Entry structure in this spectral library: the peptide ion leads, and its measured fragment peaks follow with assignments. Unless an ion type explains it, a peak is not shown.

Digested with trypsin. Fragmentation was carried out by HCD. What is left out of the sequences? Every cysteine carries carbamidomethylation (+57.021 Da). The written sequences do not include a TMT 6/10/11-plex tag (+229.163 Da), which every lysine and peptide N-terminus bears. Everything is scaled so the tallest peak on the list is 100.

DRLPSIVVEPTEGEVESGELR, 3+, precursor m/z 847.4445
(1302.607;100) = y12
(505.810;93) = b7^2
(230.169;86) = cleaved tag
(175.118;70) = y1
(619.865;61) = b9^2
(555.344;50) = b8^2
(456.276;46) = b6^2
(975.466;43) = y9
(1104.505;39) = y10
(911.541;39) = b6
(1210.729;36) = a9
(1238.724;36) = b9
(561.294;35) = y5
(1205.559;34) = y11
(1010.614;31) = b7
(399.734;27) = b5^2
(789.405;25) = y7
(288.201;23) = y2
(201.122;23) = int SI
(690.336;19) = y6
(514.212;19) = int PTEGE
Reliability: 99%